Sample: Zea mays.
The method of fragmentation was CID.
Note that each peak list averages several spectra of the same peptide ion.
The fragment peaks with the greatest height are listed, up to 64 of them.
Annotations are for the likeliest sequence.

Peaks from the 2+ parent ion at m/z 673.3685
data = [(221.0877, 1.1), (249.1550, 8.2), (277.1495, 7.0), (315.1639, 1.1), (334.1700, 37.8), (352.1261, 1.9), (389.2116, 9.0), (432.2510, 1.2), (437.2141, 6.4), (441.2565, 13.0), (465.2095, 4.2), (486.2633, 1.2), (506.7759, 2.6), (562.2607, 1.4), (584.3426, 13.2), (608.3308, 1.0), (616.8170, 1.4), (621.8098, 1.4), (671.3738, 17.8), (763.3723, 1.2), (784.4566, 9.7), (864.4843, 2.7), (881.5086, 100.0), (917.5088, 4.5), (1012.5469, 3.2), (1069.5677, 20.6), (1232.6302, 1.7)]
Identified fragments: 584.3426: y5, 671.3738: y6 +S, 784.4566: y7 +L, 881.5086: y8 +P, 441.2565: y8^2, 1012.5469: y9 +M, 506.7759: y9^2, 1069.5677: y10 +G, 1232.6302: y11 +Y, 616.8170: y11^2, 277.1495: b2 +LY, 334.1700: b3 +G, 465.2095: b4 +M, 562.2607: b5 +P, 864.4843: y8-NH3, 432.2510: y8-H2O^2, 249.1550: a2, 437.2141: a4, 221.0877: internal YG, 352.1261: internal YGM, 608.3308: internal PLSPNV
Putative IDs:
1) LYGMPLSPNVVR (99%)
Mods: none | Molecular formula: C61H100N16O16S | Monoisotopic mass: 1344.7224 Da | Intensity explained: 93% | Bond coverage: 7 of 11 | Protein: Glutathione S-transferase 3 (GST3, P04907) | Residues: 6-17 | Stretches of unproven order: P8-R12